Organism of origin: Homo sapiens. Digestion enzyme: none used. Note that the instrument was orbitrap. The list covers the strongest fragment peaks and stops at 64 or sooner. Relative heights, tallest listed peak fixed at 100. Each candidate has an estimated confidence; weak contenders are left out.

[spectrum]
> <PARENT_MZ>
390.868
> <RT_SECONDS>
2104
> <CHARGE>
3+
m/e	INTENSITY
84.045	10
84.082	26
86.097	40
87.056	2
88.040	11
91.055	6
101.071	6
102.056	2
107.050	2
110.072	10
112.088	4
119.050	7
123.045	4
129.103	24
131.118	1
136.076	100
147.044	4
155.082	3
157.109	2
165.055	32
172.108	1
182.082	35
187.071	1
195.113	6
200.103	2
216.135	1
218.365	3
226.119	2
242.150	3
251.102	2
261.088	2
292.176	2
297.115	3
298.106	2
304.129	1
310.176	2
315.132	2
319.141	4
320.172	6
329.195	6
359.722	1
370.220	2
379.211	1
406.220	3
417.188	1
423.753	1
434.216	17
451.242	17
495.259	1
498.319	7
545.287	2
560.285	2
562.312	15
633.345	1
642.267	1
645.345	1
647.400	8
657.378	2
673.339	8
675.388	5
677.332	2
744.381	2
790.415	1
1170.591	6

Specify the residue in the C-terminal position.
Tyrosine (Y)

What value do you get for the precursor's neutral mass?
1169.582 Da, from (m/z − 1.00728) × 3.

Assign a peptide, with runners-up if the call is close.
1. RYNKIQADY 0.99

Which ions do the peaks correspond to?
m/z 136.076: immonium Y
m/z 86.097: immonium L/I
m/z 182.082: y1
m/z 84.082: immonium K-NH3
m/z 434.216: b3
m/z 562.312: b4
m/z 88.040: immonium D
m/z 84.045: immonium Q-NH3
m/z 1170.591: prec
m/z 101.071: immonium Q
m/z 320.172: b2
m/z 329.195: b5-H2O(2+)
m/z 112.088: immonium R-NH3
m/z 406.220: a3
m/z 242.150: int IQ
m/z 545.287: b4-NH3
m/z 292.176: a2
m/z 315.132: int QAD
m/z 200.103: int QA
m/z 657.378: b5-H2O
m/z 87.056: immonium N
m/z 495.259: b8(2+)
m/z 417.188: b3-NH3
m/z 172.108: int QA-CO
m/z 187.071: int AD

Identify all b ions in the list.
b2, b3, b4 and b8.